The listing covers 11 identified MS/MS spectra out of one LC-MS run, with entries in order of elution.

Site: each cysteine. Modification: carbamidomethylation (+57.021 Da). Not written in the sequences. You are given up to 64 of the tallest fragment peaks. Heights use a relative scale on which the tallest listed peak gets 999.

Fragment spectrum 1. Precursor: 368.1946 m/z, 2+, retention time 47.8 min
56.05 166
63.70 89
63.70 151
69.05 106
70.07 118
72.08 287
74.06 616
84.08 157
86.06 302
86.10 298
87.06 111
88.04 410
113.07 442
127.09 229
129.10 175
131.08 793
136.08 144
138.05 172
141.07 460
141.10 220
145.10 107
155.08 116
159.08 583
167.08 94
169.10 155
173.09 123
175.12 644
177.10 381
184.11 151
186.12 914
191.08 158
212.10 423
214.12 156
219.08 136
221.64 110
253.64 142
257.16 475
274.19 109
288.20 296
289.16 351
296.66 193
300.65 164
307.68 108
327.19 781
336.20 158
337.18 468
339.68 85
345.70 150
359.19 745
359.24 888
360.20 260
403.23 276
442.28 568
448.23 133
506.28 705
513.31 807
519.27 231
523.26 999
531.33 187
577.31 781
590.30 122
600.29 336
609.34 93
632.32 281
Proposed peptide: GTAM[Oxidation]ALR
Estimated probability: 99%
Chemical formula: C29H54N10O10S
Mass error: +0.2 ppm
Residues whose order the peaks leave open: none
Fragment annotation: 74.06 = imm T; 86.10 = imm L/I; 131.08 = a2+; 141.07 = b2-H2O+; 159.08 = b2+; 175.12 = y1+; 212.10 = b3-H2O+; 221.64 = y4-CH4SO++; 253.64 = y4++; 257.16 = y5-CH4SO++; 288.20 = y2+; 289.16 = y5++; 307.68 = y6-CH4SO++; 336.20 = parent-CH4SO++; 339.68 = y6++; 359.19 = parent-H2O++; 359.24 = y3+; 442.28 = y4-CH4SO+; 506.28 = y4+; 513.31 = y5-CH4SO+; 577.31 = y5+

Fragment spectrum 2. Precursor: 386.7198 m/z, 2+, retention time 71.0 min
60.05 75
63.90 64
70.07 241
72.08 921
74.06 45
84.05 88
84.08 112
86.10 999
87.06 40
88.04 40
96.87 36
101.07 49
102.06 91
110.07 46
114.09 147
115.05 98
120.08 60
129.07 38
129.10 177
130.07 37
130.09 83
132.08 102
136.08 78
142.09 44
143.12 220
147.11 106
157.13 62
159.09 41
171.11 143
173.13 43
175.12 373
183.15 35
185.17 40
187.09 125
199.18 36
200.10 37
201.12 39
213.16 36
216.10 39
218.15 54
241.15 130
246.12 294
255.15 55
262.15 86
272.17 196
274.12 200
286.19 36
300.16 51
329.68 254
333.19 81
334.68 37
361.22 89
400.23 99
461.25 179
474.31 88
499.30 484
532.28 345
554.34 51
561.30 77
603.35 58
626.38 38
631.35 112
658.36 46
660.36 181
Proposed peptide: [Acetyl]-VVAQASR
Estimated probability: 99%
Chemical formula: C32H57N11O11
Mass error: +1.5 ppm
Residues whose order the peaks leave open: none
Fragment annotation: 60.05 = imm S; 72.08 = imm V; 84.05 = imm Q-NH3; 101.07 = imm Q; 114.09 = a1+; 142.09 = b1+; 175.12 = y1+; 213.16 = a2+; 241.15 = b2+; 262.15 = y2+; 333.19 = y3+; 461.25 = y4+; 532.28 = y5+; 631.35 = y6+

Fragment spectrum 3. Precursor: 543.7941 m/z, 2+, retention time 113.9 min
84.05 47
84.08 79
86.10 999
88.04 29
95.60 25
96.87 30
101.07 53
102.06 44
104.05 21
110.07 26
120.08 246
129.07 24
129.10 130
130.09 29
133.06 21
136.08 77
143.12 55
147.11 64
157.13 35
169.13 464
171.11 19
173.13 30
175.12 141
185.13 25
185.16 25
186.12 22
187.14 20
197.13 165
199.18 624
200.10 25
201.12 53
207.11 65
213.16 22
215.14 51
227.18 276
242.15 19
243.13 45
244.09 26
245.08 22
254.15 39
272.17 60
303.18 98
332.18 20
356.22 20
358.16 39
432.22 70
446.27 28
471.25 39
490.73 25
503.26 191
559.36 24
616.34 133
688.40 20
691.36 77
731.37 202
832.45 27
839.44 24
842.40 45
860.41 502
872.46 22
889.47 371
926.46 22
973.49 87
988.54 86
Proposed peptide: LLEDLAEQR
Estimated probability: 99%
Chemical formula: C46H79N13O17
Mass error: +1.8 ppm
Residues whose order the peaks leave open: none
Fragment annotation: 84.05 = imm E-H2O; 86.10 = imm L/I; 88.04 = imm D; 101.07 = imm Q; 102.06 = imm E; 157.13 = internal LA-CO; 175.12 = y1+; 185.13 = internal LA; 199.18 = a2+; 215.14 = internal LE-CO; 227.18 = b2+; 243.13 = internal LE; 245.08 = internal ED; 303.18 = y2+; 356.22 = b3+; 358.16 = internal LED; 432.22 = y3+; 471.25 = b4+; 503.26 = y4+; 616.34 = y5+; 731.37 = y6+; 842.40 = y7-H2O+; 860.41 = y7+; 973.49 = y8+

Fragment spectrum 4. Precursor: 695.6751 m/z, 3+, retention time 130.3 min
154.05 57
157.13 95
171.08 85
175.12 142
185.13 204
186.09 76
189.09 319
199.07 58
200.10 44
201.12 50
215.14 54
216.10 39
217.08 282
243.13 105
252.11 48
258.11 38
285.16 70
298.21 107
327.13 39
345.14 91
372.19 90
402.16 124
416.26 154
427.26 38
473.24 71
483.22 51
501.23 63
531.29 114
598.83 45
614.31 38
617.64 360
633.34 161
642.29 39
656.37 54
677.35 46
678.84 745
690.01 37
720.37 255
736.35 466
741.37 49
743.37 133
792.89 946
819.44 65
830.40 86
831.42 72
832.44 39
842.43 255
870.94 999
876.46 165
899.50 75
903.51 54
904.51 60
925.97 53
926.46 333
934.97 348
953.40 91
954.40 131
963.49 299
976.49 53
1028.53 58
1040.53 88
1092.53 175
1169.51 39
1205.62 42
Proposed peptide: SEQGVLDCRPISPDDLQR
Estimated probability: 99%
Chemical formula: C85H141N27O32S
Mass error: +3.7 ppm
Residues whose order the peaks leave open: S1-E2, P10-I11, P13-D14, L16-Q17
Fragment annotation: 175.12 = y1+; 186.09 = internal QG; 189.09 = a2+; 199.07 = b2-H2O+; 201.12 = internal IS; 217.08 = b2+; 258.11 = internal EQ; 285.16 = internal QGV; 327.13 = b3-H2O+; 345.14 = b3+; 372.19 = y6++; 402.16 = b4+; 416.26 = y3+; 473.24 = a5+; 483.22 = b5-H2O+; 501.23 = b5+; 531.29 = y4+; 598.83 = y10++; 614.31 = b6+; 678.84 = y11++; 736.35 = y12++; 743.37 = y6+; 792.89 = y13++; 830.40 = y7+; 842.43 = y14++; 870.94 = y15++; 925.97 = y16-H2O++; 926.46 = y8-NH3+; 934.97 = y16++; 1040.53 = y9+
Probably co-isolated: ALLESGVSPM[Oxidation]TLR (2+), giving 185.13 = b2+; 298.21 = b3+; 427.26 = b4+; 633.34 = y5+; 720.37 = y6+; 819.44 = y7+; 876.46 = y8+; 963.49 = y9+; 1092.53 = y10+; 1205.62 = y11+

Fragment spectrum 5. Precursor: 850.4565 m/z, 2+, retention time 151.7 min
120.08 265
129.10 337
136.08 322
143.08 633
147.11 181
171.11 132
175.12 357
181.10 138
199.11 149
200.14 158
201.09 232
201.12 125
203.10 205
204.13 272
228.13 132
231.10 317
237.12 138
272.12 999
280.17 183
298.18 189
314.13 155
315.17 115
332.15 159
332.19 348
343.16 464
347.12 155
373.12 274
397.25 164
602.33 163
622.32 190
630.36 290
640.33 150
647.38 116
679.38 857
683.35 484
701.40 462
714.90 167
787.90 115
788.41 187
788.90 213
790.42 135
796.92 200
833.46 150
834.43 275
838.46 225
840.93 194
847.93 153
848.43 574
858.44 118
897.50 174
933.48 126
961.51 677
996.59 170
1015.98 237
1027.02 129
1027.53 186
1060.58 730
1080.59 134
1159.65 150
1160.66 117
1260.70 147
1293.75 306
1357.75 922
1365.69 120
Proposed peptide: AAEAPTVVLM[Oxidation]AGLQGAGK
Estimated probability: 99%
Chemical formula: C73H126N20O24S
Mass error: +0.6 ppm
Residues whose order the peaks leave open: G12-Q14, G15-A16
Fragment annotation: 129.10 = y1-H2O+; 143.08 = b2+; 147.11 = y1+; 171.11 = internal GL; 181.10 = internal PT-H2O; 199.11 = internal PT; 201.09 = internal AE; 201.12 = internal TV; 204.13 = y2+; 272.12 = b3+; 280.17 = internal PTV-H2O; 298.18 = internal PTV; 315.17 = y4-NH3+; 332.19 = y4+; 343.16 = b4+; 397.25 = internal PTVV; 622.32 = b7-H2O+; 630.36 = y7+; 640.33 = b7+; 647.38 = y14-CH4SO++; 679.38 = y14++; 701.40 = y8+; 714.90 = y15++; 848.43 = y9+; 961.51 = y10+; 996.59 = y11-CH4SO+; 1060.58 = y11+; 1159.65 = y12+; 1260.70 = y13+; 1293.75 = y14-CH4SO+; 1357.75 = y14+
Probably co-isolated: TETYSTAVDGQTNVEIHVLQGER (3+), giving 175.12 = y1+; 231.10 = b2+; 332.15 = b3+; 602.33 = y5+; 838.46 = y7+; 1080.59 = y9+

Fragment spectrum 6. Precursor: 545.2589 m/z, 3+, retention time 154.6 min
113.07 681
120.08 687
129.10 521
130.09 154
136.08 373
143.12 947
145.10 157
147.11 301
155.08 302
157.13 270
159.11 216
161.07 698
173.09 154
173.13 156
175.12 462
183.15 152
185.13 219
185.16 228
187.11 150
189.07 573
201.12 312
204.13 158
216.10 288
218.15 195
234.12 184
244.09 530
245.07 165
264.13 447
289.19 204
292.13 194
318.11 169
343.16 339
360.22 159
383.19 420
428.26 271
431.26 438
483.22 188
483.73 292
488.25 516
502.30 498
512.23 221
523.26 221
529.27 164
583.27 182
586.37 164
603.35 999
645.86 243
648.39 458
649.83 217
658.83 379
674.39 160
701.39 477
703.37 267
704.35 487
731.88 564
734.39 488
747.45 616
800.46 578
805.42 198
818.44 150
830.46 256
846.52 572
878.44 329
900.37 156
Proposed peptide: GMEPGIDEAMTAAAAAK
Estimated probability: 99%
Chemical formula: C67H112N18O25S2
Mass error: +3.7 ppm
Residues whose order the peaks leave open: G1-M2, P4-E8
Fragment annotation: 129.10 = y1-H2O+; 130.09 = y1-NH3+; 145.10 = y3++; 147.11 = y1+; 161.07 = a2+; 189.07 = b2+; 201.12 = y2-NH3+; 218.15 = y2+; 289.19 = y3+; 318.11 = b3+; 360.22 = y4+; 383.19 = internal PGID; 431.26 = y5+; 502.30 = y6+; 512.23 = internal PGIDE; 583.27 = internal PGIDEA; 603.35 = y7+; 649.83 = y14-H2O++; 658.83 = y14++; 734.39 = y8+; 805.42 = y9+; 900.37 = b9+

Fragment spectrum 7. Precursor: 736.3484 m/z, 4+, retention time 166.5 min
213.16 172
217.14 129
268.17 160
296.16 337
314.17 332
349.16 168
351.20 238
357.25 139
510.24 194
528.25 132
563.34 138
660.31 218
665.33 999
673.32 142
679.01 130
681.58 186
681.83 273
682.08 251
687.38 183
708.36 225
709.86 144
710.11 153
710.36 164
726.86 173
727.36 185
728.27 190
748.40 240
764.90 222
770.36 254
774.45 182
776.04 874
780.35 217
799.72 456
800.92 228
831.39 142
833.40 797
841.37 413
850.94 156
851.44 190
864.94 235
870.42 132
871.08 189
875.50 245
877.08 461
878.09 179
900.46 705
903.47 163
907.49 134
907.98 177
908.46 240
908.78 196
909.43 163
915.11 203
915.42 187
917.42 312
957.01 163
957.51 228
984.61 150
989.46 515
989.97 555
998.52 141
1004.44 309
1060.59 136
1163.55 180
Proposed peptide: EALMTAPNHPWVFETTLSHDPGSNYK
Estimated probability: 90%
Chemical formula: C132H192N34O41S
Mass error: -2.0 ppm
Residues whose order the peaks leave open: E1-L3, P7-E14, T15-L17, P21-K26
Fragment annotation: 296.16 = b3-H2O+; 314.17 = b3+; 349.16 = internal PNH; 528.25 = b5-H2O+; 660.31 = y12++; 665.33 = y6+; 776.04 = y20+++; 780.35 = y7+; 799.72 = y21+++; 833.40 = y22+++; 877.08 = y23+++; 917.42 = y8+; 1004.44 = y9+; 1163.55 = y20++

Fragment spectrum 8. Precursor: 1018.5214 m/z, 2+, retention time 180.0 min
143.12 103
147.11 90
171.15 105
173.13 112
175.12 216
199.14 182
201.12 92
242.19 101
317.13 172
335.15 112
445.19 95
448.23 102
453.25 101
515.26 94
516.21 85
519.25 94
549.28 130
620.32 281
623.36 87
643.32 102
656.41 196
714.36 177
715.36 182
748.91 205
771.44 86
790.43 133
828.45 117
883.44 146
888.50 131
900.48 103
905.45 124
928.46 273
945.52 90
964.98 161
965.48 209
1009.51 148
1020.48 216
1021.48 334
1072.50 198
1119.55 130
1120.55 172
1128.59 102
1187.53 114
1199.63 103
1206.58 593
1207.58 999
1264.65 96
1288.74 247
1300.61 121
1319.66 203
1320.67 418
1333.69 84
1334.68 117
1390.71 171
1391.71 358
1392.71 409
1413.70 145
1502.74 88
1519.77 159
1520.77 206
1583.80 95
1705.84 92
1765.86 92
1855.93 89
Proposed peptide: APGGGIAVLLDGPQGVDGATDR
Estimated probability: 90%
Chemical formula: C86H142N26O31
Mass error: -2.5 ppm
Residues whose order the peaks leave open: A1-I6, A7-V8, G12-D17, G18-D21
Fragment annotation: 175.12 = y1+; 453.25 = b6+; 519.25 = y5+; 623.36 = b8+; 1072.50 = y11+; 1187.53 = y12+; 1300.61 = y13+; 1413.70 = y14+; 1583.80 = y16+
Probably co-isolated: VVMGQQAISVDDAVATLCR (2+), giving 199.14 = b2+; 335.15 = y2+; 448.23 = y3+; 515.26 = b5+; 549.28 = y4+; 620.32 = y5+; 643.32 = b6+; 714.36 = b7+; 790.43 = y7+; 905.45 = y8+; 1020.48 = y9+; 1119.55 = y10+; 1206.58 = y11+; 1319.66 = y12+; 1390.71 = y13+

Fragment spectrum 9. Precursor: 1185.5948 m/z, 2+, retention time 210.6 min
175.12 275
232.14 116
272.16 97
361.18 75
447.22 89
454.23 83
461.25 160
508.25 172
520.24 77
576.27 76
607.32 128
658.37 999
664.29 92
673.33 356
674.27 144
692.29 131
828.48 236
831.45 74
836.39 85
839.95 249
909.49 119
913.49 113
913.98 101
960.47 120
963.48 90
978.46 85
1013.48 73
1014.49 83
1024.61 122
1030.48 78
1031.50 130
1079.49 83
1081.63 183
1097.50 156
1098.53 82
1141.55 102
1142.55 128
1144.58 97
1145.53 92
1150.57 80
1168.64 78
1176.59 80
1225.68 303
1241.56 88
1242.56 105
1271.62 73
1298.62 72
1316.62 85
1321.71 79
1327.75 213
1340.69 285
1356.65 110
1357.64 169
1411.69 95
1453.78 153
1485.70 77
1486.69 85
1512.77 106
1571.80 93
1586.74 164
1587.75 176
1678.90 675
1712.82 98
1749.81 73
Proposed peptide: LGDDGSFPQLDGSGPVGIPMAALR
Estimated probability: 90%
Chemical formula: C103H164N28O34S
Mass error: +2.7 ppm
Residues whose order the peaks leave open: L1-S6, P8-Q9, P15-V16, G17-I18, P19-L23
Fragment annotation: 175.12 = y1+; 454.23 = internal PQLD; 658.37 = y6+; 674.27 = b7-H2O+; 692.29 = b7+; 828.48 = y8+; 831.45 = y17-NH3++; 839.95 = y17++; 913.49 = y18++; 1024.61 = y10+; 1030.48 = b10+; 1081.63 = y11+; 1145.53 = b11+; 1168.64 = y12+; 1176.59 = parent-H2O++; 1225.68 = y13+; 1340.69 = y14+; 1453.78 = y15+; 1678.90 = y17+; 1712.82 = b18+

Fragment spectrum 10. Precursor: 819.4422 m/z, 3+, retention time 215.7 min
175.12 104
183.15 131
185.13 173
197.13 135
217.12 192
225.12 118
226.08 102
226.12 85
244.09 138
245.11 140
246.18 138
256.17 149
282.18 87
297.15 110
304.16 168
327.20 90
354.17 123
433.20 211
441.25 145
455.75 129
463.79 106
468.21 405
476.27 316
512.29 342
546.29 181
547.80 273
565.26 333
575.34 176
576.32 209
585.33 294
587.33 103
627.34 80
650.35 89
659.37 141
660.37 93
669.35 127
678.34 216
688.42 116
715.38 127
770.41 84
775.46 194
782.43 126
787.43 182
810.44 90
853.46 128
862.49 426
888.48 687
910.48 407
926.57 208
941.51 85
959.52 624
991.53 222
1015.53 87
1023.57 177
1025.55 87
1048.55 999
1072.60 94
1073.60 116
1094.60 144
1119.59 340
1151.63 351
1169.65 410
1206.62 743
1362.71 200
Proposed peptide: LAAANPMLAGLAGVSAGESSLVTEVK
Estimated probability: 99%
Chemical formula: C106H182N28O36S
Mass error: +2.3 ppm
Residues whose order the peaks leave open: L1-A2, P6-L8, T23-E24, V25-K26
Fragment annotation: 185.13 = b2+; 246.18 = y2+; 256.17 = b3+; 327.20 = b4+; 441.25 = b5+; 476.27 = y4+; 575.34 = y5+; 688.42 = y6+; 775.46 = y7+; 782.43 = b8+; 853.46 = b9+; 862.49 = y8+; 910.48 = b10+; 991.53 = y9+; 1023.57 = b11+; 1048.55 = y10+; 1094.60 = b12+; 1119.59 = y11+; 1151.63 = b13+; 1206.62 = y12+; 1362.71 = y14+

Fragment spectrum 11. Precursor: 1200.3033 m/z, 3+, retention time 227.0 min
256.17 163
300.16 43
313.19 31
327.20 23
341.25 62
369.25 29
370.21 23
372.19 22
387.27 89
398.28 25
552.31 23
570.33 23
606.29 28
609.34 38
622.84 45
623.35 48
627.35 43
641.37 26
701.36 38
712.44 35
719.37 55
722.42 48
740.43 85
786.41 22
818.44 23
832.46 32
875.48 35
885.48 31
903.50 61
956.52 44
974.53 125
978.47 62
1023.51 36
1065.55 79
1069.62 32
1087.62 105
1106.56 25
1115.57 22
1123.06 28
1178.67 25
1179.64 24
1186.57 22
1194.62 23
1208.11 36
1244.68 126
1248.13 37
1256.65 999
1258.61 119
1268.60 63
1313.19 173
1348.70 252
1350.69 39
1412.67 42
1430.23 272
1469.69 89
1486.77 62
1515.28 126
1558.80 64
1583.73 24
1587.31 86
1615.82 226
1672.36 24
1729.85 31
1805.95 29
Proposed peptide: VGVIGGSGLYAIPGLDQAEELSLDTPFGRPSDVLR
Estimated probability: 90%
Chemical formula: C160H256N42O52
Mass error: +5.6 ppm
Residues whose order the peaks leave open: V1-V3, G14-L15, Q17-D24, T25-D32, V33-R35
Fragment annotation: 256.17 = b3+; 327.20 = internal GVIG; 341.25 = a4+; 369.25 = b4+; 387.27 = y3+; 552.31 = b7-H2O+; 570.33 = b7+; 609.34 = b8-H2O+; 622.84 = y11++; 623.35 = y11++ 13C; 627.35 = b8+; 712.44 = a9+; 722.42 = b9-H2O+; 740.43 = b9+; 885.48 = b10-H2O+; 903.50 = b10+; 956.52 = b11-H2O+; 974.53 = b11+; 1065.55 = y19++; 1087.62 = b12+; 1123.06 = y20++; 1194.62 = parent-NH3+++; 1208.11 = y22++; 1244.68 = y11+; 1248.13 = y23-NH3++; 1256.65 = y23++; 1313.19 = y24++; 1348.70 = y25++; 1430.23 = y26++; 1486.77 = y27++; 1515.28 = y28++; 1558.80 = y29++; 1587.31 = y30++; 1615.82 = y31++; 1672.36 = y32++

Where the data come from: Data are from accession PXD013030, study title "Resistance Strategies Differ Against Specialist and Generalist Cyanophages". Conditions of this sample: organism: Synechococcus; treatment: cyanophage infection. The proteins had been digested by trypsin. The measurements used Q Exactive as the mass spectrometer and HCD for fragmentation.